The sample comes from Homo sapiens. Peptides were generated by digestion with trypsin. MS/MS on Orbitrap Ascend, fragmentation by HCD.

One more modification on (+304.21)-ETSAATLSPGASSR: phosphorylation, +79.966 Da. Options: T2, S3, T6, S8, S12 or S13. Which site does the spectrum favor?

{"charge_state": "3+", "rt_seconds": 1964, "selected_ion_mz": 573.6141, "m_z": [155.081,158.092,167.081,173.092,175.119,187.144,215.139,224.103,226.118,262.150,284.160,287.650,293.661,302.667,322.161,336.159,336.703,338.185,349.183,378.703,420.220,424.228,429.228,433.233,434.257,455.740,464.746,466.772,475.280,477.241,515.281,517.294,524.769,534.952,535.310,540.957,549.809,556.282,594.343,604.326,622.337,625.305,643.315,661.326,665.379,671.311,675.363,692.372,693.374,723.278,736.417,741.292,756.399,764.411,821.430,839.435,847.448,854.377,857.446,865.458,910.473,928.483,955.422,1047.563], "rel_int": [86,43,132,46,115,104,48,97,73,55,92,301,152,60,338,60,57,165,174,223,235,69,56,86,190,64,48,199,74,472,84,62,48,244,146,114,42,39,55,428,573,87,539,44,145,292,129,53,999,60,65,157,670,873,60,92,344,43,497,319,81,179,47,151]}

The evidence from y7 at 741.292, y8 at 854.377 and b6 at 865.458 fits S8 and not T6. The site that agrees with y6++ at 287.650, y4 at 420.220 and y5 at 477.241 is S8 and not S12. A fit to b3 at 622.337, b4 at 693.374 and b5 at 764.411 is obtained with S8 and not with S3. Position of the modification: S8. Written out: (+304.21)-ETSAATLS(+79.97)PGASSR.

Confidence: 0.99
Peak labels: 693.37 [b4], 764.41 [b5], 756.40 [y8-H3PO4], 622.34 [b3], 643.32 [y7-H3PO4], 857.45 [y9-H3PO4], 477.24 [y5], 604.33 [b3-H2O], 847.45 [b6-H2O], 322.16 [y7-H3PO4++], 865.46 [b6], 287.65 [y6++], 420.22 [y4], 378.70 [y8-H3PO4++], 434.26 [b1], 928.48 [y10-H3PO4], 349.18 [y3], 741.29 [y7], 1047.56 [b8-H3PO4], 535.31 [b2], 665.38 [a4], 675.36 [b4-H2O], 175.12 [y1], 540.96 [precursor-H3PO4+++], 187.14 [int. TL-CO], 155.08 [int. PG], 226.12 [int. PGA], 736.42 [a5], 517.29 [b2-H2O], 723.28 [y7-H2O], 429.23 [y9-H3PO4++], 594.34 [a3], 262.15 [y2], 215.14 [int. TL], 464.75 [y10-H3PO4++], 955.42 [y9], 173.09 [int. AT], 158.09 [y1-NH3], 854.38 [y8], 556.28 [y6-H2O]